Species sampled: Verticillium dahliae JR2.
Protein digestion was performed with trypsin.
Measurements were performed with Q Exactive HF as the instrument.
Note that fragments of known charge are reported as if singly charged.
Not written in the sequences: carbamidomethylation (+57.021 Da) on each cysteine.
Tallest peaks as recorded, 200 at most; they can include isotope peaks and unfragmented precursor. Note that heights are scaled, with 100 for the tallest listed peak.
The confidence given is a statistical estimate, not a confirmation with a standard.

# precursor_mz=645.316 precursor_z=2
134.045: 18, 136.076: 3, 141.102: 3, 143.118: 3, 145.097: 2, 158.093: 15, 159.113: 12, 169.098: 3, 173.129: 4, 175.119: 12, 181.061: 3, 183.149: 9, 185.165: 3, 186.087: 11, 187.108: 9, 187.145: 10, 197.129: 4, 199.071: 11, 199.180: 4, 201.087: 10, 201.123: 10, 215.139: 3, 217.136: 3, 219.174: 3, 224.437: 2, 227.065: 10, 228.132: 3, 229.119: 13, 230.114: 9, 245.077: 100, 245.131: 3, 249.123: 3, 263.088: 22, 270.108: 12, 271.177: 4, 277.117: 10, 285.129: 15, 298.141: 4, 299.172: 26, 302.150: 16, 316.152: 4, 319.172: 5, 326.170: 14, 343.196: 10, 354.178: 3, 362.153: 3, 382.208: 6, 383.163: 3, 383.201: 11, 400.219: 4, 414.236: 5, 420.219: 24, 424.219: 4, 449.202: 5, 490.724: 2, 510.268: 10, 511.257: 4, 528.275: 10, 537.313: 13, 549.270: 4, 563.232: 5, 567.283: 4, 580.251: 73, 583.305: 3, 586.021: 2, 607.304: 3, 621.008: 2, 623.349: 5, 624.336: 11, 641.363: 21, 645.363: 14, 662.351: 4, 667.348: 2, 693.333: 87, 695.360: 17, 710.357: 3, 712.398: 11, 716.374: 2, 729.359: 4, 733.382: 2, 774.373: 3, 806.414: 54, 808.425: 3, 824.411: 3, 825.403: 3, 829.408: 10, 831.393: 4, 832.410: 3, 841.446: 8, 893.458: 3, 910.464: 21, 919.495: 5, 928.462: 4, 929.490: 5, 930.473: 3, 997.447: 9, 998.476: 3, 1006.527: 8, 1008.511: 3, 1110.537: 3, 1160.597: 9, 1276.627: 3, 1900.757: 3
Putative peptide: NALTQLAESVED
Posterior probability: 99%
Lower-ranked matches: nothing close
Mods: none; Chemical formula: C53H88N14O23; Calculated mass: 1288.6147 Da; Backbone bonds with an ion: 10 of 11; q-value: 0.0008; Neutral mass: 1288.617 Da; Specificity: one end was not made by the enzyme; Order not fixed by the main ion series: N1-A2
Annotation: 134.045 -> y1, 158.093 -> a2, 186.087 -> b2, 245.077 -> y2-H2O, 263.088 -> y2, 271.177 -> a3, 298.141 -> ESV-H2O internal, 299.172 -> b3, 316.152 -> ESV internal, 343.196 -> LTQ internal, 362.153 -> y3, 382.208 -> b4-H2O, 400.219 -> b4, 414.236 -> ALTQ internal, 510.268 -> b5-H2O, 511.257 -> b5-NH3, 528.275 -> b5, 623.349 -> b6-H2O, 624.336 -> b6-NH3, 641.363 -> b6, 712.398 -> b7, 824.411 -> b8-NH3, 841.446 -> b8, 910.464 -> b9-H2O, 928.462 -> b9